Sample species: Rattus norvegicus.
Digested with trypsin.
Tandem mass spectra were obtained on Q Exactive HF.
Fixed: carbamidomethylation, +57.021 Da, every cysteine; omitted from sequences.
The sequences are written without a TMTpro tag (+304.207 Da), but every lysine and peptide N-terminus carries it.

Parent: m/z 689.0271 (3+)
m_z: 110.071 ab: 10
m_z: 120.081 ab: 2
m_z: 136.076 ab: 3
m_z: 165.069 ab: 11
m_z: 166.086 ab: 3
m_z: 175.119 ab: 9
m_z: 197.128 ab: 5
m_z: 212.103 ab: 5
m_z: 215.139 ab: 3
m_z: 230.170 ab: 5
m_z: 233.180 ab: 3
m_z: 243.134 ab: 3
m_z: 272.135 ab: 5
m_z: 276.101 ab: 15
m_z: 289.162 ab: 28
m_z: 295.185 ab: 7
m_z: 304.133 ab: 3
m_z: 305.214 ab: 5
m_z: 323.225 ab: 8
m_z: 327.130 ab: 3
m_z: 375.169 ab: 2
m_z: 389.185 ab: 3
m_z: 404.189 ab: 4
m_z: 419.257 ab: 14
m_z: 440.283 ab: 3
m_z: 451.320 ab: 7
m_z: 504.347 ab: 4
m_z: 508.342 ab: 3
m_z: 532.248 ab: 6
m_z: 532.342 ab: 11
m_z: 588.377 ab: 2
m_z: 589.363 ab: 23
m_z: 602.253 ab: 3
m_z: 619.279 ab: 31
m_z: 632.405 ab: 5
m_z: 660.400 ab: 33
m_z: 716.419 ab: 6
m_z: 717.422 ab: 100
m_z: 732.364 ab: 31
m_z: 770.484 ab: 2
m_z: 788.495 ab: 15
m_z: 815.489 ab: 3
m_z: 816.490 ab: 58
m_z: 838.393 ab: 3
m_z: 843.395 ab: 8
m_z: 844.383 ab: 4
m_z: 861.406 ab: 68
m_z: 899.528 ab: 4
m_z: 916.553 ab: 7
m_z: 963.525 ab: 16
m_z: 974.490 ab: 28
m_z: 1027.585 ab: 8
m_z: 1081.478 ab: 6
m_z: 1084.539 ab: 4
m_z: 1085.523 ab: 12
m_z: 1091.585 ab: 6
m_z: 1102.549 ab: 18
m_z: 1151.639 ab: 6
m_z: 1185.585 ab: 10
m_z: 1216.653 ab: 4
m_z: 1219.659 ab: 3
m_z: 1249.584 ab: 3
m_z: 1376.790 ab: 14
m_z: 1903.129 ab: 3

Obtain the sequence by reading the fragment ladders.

Given a precursor m/z of 689.0271 and a charge of 3+, the neutral mass equals 2064.059 Da.

y ions in order from the C-terminus, measured from water plus a proton (19.018):
y1 175.119: +156.101 = R
y2 289.162: +114.043 = N
y3 404.189: +115.027 = D
y4 532.248: +128.059 = Q
y5 619.279: +87.031 = S
y6 732.364: +113.085 = L/I
y7 861.406: +129.042 = E
y8 974.490: +113.084 = L/I
y9 1102.549: +128.059 = Q
y10 1249.584: +147.035 = M(+15.99)
End of the y ladder to MH+: 815.48 = an unread stretch

b fragments, read from the N-terminus, starting with one proton (1.007):
b1 419.257: +418.250 = N with the terminal +304.21
b2 532.342: +113.085 = L/I
b3 589.363: +57.021 = G
b4 660.400: +71.037 = A
b5 717.422: +57.022 = G
b6 816.490: +99.068 = V
b7 963.525: +147.035 = M(+15.99)
b8 1091.585: +128.060 = Q

Record: peptide NIGAGVM[Oxidation]QIEISQDNR, matched; mass 2064.059 Da, calculated. Caveat: nothing in these steps tells L from I.

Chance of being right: 0.99
Annotated peaks:
  175.119 y1 +R
  289.162 y2 +N
  404.189 y3 +D
  532.248 y4 +Q
  619.279 y5 +S
  732.364 y6 +I
  861.406 y7 +E
  974.490 y8 +I
  1102.549 y9 +Q
  1249.584 y10 +M[Oxidation]
  419.257 b1 +N
  532.342 b2 +I
  589.363 b3 +G
  660.400 b4 +A
  717.422 b5 +G
  816.490 b6 +V
  963.525 b7 +M[Oxidation]
  1091.585 b8 +Q
  272.135 y2-NH3
  602.253 y5-NH3
  843.395 y7-H2O
  844.383 y7-NH3
  1084.539 y9-H2O
  1085.523 y9-NH3
  1185.585 y10-CH4SO
  899.528 b7-CH4SO
  1027.585 b8-CH4SO
  504.347 a2
  632.405 a4
  788.495 a6
  215.139 int. IE-CO
  243.134 int. IE
  276.101 int. M[Oxidation]Q
  304.133 int. GVM[Oxidation]
  375.169 int. VM[Oxidation]Q
  389.185 int. M[Oxidation]QI
  305.214 tag ion